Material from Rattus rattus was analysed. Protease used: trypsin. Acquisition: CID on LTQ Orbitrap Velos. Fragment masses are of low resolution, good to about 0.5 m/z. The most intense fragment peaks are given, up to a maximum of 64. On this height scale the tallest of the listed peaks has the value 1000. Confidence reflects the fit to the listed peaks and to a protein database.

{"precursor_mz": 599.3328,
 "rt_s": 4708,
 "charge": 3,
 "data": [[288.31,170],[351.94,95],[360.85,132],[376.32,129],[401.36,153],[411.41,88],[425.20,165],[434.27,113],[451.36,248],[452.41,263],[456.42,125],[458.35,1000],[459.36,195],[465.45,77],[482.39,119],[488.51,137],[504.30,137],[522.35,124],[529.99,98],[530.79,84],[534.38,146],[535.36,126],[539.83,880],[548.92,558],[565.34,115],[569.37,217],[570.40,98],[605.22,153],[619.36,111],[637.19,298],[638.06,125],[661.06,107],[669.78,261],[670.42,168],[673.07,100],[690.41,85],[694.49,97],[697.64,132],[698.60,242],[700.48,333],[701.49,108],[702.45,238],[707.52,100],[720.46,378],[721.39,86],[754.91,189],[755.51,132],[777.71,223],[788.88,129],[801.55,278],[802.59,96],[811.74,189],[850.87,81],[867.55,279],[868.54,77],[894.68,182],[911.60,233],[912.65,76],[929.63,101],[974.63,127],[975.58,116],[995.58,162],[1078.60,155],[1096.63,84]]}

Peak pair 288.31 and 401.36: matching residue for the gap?
The two peaks differ by 113.05; this matches leucine or isoleucine (L/I), residue mass 113.08.

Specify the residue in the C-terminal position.
Arginine, i.e. R.

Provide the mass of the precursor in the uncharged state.
Result 1794.977 Da; calc: (m/z − 1.00728) × 3.

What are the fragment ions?
y2 +IR at 288.31, y3 +I at 401.36, y4 +G at 458.35, y6 +IE at 700.48, y7 +T at 801.55, y8 +Q at 929.63, y8++ at 465.45, b1 +(itraq8)-A at 376.32, b2 +Q at 504.30, b3 +D at 619.36, b4 +T at 720.46, b5 +F at 867.55, b6 +Q at 995.58, b7 +T at 1096.63, b7++ at 548.92, b10++ +IEG at 698.60, b11++ +I at 754.91, b12++ +I at 811.74, y5-H2O at 569.37, b7-H2O at 1078.60, b7-H2O++ at 539.83, b9-H2O++ at 661.06, y4 iso1 at 459.36, y6 iso1 at 701.49, b4 iso1 at 721.39, y7 iso1 at 802.59, b5 iso1 at 868.54

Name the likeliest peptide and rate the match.
#1 (itraq8)-AQDTFQTIEGIIR, confident

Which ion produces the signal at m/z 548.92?
Ion: b7++. m/z: 548.92. Corresponds to the first 7 residues (AQDTFQT), charge 2+.

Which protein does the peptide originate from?
Serine/threonine-protein kinase SMG1 (Smg1, A0A8I6GK52, Rattus norvegicus), residues 934 to 946.

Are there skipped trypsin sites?
No missed sites.